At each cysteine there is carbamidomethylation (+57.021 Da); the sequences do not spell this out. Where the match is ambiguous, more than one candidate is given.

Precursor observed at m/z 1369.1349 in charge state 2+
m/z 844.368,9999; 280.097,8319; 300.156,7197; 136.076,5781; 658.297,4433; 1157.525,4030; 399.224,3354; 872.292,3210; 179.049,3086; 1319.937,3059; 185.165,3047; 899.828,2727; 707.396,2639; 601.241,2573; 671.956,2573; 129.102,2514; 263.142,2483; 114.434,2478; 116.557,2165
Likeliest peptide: GELVMSTGGTQNEYIVDVWSGNHPF
Probability correct: 0.90
Mods: none; Elemental formula: C121H177N31O40S; Theoretical neutral mass: 2736.2490 Da; Precursor error: +2.3 ppm; Cleavages seen: 6 of 24; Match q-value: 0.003; Species: Marchantia polymorpha; Order not fixed by the main ion series: G1-L3, M5-I15, V16-V18, S20-H23, P24-F25
Peak annotations: 263.14 y2+, 658.30 y6+, 844.37 y7+, 1157.53 y10+, 300.16 b3+, 399.22 b4+, 136.08 Y immonium

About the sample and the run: The biological source of the sample is Marchantia polymorpha. Digested with trypsin. Acquisition: HCD on Q Exactive.